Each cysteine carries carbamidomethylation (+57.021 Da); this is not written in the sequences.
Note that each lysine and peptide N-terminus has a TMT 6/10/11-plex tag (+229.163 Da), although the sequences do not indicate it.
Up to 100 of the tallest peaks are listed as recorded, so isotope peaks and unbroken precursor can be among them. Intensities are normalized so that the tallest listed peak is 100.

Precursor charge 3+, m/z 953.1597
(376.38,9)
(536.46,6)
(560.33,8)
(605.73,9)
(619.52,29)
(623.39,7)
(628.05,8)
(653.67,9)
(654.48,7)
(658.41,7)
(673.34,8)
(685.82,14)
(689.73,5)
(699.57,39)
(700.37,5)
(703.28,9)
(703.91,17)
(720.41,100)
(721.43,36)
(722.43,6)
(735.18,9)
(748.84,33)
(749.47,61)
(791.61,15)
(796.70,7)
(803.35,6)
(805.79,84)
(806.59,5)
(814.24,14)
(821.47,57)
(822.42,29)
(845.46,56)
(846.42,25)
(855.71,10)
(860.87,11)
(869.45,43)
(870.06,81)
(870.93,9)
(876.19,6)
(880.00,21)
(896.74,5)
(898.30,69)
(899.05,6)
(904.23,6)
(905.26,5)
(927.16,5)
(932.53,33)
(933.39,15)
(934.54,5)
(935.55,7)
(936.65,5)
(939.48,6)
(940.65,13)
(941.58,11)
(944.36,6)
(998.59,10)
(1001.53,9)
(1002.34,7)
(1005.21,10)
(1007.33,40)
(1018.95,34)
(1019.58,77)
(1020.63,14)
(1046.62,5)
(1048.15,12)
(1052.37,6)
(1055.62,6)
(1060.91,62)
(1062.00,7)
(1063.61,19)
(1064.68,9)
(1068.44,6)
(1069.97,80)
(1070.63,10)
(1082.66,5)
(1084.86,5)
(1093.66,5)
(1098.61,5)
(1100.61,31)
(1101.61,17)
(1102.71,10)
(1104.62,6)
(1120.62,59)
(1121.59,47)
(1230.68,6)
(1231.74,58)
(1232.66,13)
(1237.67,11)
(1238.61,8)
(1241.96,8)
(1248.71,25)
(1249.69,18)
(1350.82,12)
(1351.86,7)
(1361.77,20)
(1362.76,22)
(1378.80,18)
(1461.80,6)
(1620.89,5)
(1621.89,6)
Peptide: SNELGDVGVHCVLQGLQ[Deamidated]TPSCK, probable, 95%
Formula: C115[13C]8H203N31[15N]2O40S2; Mass error: +2.0 ppm; Matched intensity: 58%; Cleavages seen: 16 of 21; Organism: Homo sapiens; Order taken from the database: S1-E3, G5-D6, V7-G8, L16-Q17
Peak identities:
720.41 → y4
805.79 → b13++
1069.97 → b18++
898.30 → b15++
1120.62 → y8
821.47 → y5
845.46 → b6
1121.59 → y8 iso1
869.45 → b14++
1007.33 → y16++
699.57 → b11++
721.43 → y4 iso1
1018.95 → b17++
748.84 → b12++
932.53 → y6-H2O
1100.61 → b9
619.52 → b10++
822.42 → y5 iso1
846.42 → b6 iso1
1248.71 → y9
1361.77 → y10
1063.61 → y7
1249.69 → y9 iso1
1101.61 → b9 iso1
933.39 → y6-H2O iso1
1237.67 → b10
376.38 → y1
1001.53 → b8
673.34 → b4
1241.96 → b21++
1238.61 → b10 iso1
560.33 → b3
623.39 → y3
1230.68 → y9-H2O
536.46 → y2
1621.89 → y12 iso1
1055.62 → y17-H2O++
1046.62 → y7-NH3
1082.66 → b9-H2O
1620.89 → y12

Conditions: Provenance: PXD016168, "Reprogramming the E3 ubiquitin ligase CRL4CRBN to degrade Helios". In terms of species, the sample is from Homo sapiens. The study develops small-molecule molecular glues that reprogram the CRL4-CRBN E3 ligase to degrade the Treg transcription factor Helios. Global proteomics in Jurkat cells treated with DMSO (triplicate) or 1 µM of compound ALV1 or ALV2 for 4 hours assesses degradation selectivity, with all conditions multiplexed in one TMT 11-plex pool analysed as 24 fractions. Recorded for this sample: run type: fraction series; strain: Jurkat; material: cells; health: T-cell acute lymphoblastic leukemia cell line; time: 4 hours; tmt channels: vehicle (DMSO) x3, ALV1 1 µM, ALV2 1 µM; fraction: 9. The digestion used trypsin. The instrument in this experiment was Orbitrap Fusion Lumos; ions were fragmented by CID. Low-resolution MS/MS; allow 0.5 m/z on fragment masses.